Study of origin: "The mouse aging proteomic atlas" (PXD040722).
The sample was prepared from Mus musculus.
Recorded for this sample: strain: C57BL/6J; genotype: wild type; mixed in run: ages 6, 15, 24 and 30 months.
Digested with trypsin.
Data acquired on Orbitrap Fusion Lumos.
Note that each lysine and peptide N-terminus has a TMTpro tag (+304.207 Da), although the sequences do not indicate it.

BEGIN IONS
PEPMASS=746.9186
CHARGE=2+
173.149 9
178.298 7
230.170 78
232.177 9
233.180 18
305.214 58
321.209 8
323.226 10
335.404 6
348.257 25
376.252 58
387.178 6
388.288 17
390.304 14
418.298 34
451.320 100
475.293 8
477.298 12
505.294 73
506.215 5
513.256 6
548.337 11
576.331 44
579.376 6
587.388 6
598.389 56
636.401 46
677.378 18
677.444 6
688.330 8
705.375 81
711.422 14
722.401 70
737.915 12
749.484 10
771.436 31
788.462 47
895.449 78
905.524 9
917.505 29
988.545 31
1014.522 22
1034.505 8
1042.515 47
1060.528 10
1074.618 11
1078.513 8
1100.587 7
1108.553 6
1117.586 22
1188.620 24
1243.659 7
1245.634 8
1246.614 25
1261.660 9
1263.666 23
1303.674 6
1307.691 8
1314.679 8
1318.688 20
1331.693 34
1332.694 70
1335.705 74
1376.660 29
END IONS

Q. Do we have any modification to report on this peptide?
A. Yes. Modification list: oxidation to kynurenine on W5.

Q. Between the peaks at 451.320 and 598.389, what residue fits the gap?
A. That is a gap of 147.069, so it matches phenylalanine (F) (residue mass 147.068).

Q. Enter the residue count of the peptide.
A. Its length is 7 residues.

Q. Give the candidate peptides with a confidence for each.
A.
* AEAEW(kyn)FK (probable)

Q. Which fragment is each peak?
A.
305.21: intact tag
348.26: a1+
376.25: b1+
451.32: y1+
477.30: a2+
505.29: b2+
548.34: a3+
576.33: b3+
598.39: y2+
677.38: a4+
705.38: b4+
737.92: prec-H2O++
771.44: y3-NH3+
788.46: y3+
895.45: b5+
917.51: y4+
988.55: y5+
1014.52: a6+
1042.52: b6+
1117.59: y6+

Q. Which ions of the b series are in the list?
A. b1, b2, b3, b4, b5 and b6.